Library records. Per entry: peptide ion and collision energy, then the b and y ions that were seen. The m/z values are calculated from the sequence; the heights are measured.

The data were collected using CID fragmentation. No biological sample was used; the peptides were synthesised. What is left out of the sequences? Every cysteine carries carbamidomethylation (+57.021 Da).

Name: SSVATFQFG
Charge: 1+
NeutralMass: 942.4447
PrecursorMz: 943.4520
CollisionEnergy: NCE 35
peakList:
  345.177: 2  # b(4)
  351.166: 5  # y(3)
  446.225: 6  # b(5)
  498.235: 10  # y(4)
  593.293: 20  # b(6)
  599.282: 15  # y(5)
  670.320: 14  # y(6)
  721.352: 41  # b(7)
  769.388: 15  # y(7)
  868.420: 100  # b(8)

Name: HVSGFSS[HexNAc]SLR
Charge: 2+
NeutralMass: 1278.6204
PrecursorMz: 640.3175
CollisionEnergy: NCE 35
peakList:
  237.135: 41  # b(2)
  288.203: 1  # y(2)
  324.167: 2  # b(3)
  528.257: 4  # b(5)
  571.788: 1  # y(9)++
  615.289: 2  # b(6)
  665.346: 2  # y(4)
  752.378: 5  # y(5)
  899.447: 2  # y(6)
  956.468: 10  # y(7)
  1043.500: 100  # y(8)
  1142.569: 10  # y(9)

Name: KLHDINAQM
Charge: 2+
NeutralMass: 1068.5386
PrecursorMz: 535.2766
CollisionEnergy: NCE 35
peakList:
  242.186: 3  # b(2)
  247.640: 3  # b(4)++
  278.117: 6  # y(2)
  349.154: 2  # y(3)
  361.203: 4  # b(6)++
  379.245: 8  # b(3)
  396.722: 10  # b(7)++
  414.687: 2  # y(7)++
  460.751: 100  # b(8)++
  463.197: 5  # y(4)
  471.229: 2  # y(8)++
  494.272: 7  # b(4)
  576.281: 2  # y(5)
  607.356: 12  # b(5)
  691.308: 3  # y(6)
  721.399: 7  # b(6)
  792.436: 12  # b(7)
  828.367: 4  # y(7)
  920.495: 9  # b(8)

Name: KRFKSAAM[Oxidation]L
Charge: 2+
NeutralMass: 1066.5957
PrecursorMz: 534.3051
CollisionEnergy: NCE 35
peakList:
  279.137: 17  # y(2)
  350.174: 8  # y(3)
  395.240: 33  # b(7)++
  468.758: 100  # b(8)++
  470.258: 17  # y(8)++
  508.244: 17  # y(5)
  560.367: 33  # b(4)
  718.436: 25  # b(6)
  783.407: 8  # y(7)
  789.473: 42  # b(7)